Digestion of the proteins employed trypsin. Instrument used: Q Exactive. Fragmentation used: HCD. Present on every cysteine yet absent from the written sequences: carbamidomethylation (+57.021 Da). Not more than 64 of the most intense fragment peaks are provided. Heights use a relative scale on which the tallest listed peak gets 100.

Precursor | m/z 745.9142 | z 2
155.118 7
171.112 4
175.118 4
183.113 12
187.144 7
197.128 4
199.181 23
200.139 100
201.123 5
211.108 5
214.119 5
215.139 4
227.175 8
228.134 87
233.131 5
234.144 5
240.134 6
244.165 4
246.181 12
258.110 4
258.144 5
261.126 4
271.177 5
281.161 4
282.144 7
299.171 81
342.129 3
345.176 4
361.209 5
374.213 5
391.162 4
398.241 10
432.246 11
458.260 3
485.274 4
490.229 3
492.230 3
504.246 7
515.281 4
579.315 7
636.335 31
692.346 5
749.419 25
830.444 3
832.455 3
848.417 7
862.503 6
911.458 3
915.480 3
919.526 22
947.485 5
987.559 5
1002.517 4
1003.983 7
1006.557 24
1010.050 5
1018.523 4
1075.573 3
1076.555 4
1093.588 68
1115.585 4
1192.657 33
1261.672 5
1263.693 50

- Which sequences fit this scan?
  NIAVSSGILGFADVK (99%)

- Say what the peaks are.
  internal AV (171.11), internal IL-CO (199.18), a2 (200.14), b2-NH3 (211.11), internal IL (227.18), b2 (228.13), internal AVS-H2O (240.13), y2 (246.18), internal AVS (258.14), a3 (271.18), b3-H2O (281.16), b3-NH3 (282.14), b3 (299.17), internal AVSS (345.18), y3 (361.21), internal GFAD (391.16), b4 (398.24), y4 (432.25), b5 (485.27), y5 (579.32), y6 (636.34), y7 (749.42), y8 (862.50), y9 (919.53), y10 (1006.56), y11-H2O (1075.57), y11-NH3 (1076.56), y11 (1093.59), y12 (1192.66), y13 (1263.69)

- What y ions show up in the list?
  y2, y3, y4, y5, y6, y7, y8, y9, y10, y11, y12 and y13.

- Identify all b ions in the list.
  b2, b3, b4 and b5.

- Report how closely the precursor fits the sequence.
  m/z (calc) = 745.9143; error = -0.1 ppm.